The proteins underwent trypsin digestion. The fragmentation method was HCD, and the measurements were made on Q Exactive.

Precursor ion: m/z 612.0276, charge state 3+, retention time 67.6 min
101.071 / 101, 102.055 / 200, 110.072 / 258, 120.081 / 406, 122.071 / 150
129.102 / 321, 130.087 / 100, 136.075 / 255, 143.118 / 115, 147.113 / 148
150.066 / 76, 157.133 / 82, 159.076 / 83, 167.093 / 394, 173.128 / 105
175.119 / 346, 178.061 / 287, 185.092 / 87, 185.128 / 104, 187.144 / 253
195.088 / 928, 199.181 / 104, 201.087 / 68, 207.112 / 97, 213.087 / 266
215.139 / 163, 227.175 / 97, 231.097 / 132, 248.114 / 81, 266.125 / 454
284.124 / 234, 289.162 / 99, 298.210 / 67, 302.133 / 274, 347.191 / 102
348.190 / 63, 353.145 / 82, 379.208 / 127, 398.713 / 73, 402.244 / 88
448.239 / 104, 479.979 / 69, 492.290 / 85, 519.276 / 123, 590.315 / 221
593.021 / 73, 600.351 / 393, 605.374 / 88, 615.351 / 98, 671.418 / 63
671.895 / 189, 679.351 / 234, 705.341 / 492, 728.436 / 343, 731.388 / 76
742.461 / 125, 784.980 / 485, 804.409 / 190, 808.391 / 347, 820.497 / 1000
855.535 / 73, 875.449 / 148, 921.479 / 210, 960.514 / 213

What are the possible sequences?
* GHALLILRPEELGFLR - 99%

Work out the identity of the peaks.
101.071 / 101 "none", 102.055 / 200 "E immonium", 110.072 / 258 "H immonium", 120.081 / 406 "F immonium", 122.071 / 150 "none"
129.102 / 321 "none", 130.087 / 100 "none", 136.075 / 255 "none", 143.118 / 115 "none", 147.113 / 148 "none"
150.066 / 76 "none", 157.133 / 82 "internal-AL-CO", 159.076 / 83 "none", 167.093 / 394 "a2", 173.128 / 105 "none"
175.119 / 346 "y1", 178.061 / 287 "none", 185.092 / 87 "none", 185.128 / 104 "internal-AL", 187.144 / 253 "none"
195.088 / 928 "b2", 199.181 / 104 "internal-LL-CO", 201.087 / 68 "none", 207.112 / 97 "none", 213.087 / 266 "none"
215.139 / 163 "none", 227.175 / 97 "internal-LL", 231.097 / 132 "none", 248.114 / 81 "b3-H2O", 266.125 / 454 "b3"
284.124 / 234 "none", 289.162 / 99 "none", 298.210 / 67 "internal-ALL", 302.133 / 274 "none", 347.191 / 102 "none"
348.190 / 63 "none", 353.145 / 82 "none", 379.208 / 127 "b4", 398.713 / 73 "none", 402.244 / 88 "none"
448.239 / 104 "none", 479.979 / 69 "none", 492.290 / 85 "b5", 519.276 / 123 "none", 590.315 / 221 "none"
593.021 / 73 "y15³⁺", 600.351 / 393 "none", 605.374 / 88 "b6", 615.351 / 98 "b11²⁺", 671.418 / 63 "none"
671.895 / 189 "b12²⁺", 679.351 / 234 "none", 705.341 / 492 "none", 728.436 / 343 "y12²⁺", 731.388 / 76 "none"
742.461 / 125 "none", 784.980 / 485 "y13²⁺", 804.409 / 190 "none", 808.391 / 347 "none", 820.497 / 1000 "y14²⁺"
855.535 / 73 "none", 875.449 / 148 "none", 921.479 / 210 "none", 960.514 / 213 "y8"
Likely interfering peptide: TLKGETTTEAVDAATAEK, 3+, precursor 612.65. Ions: y1 147.113, b2 215.139, y3 347.191, y4 448.239, y5 519.276, y6 590.315, y7 705.341, b7 731.388, y8 804.409, y9 875.449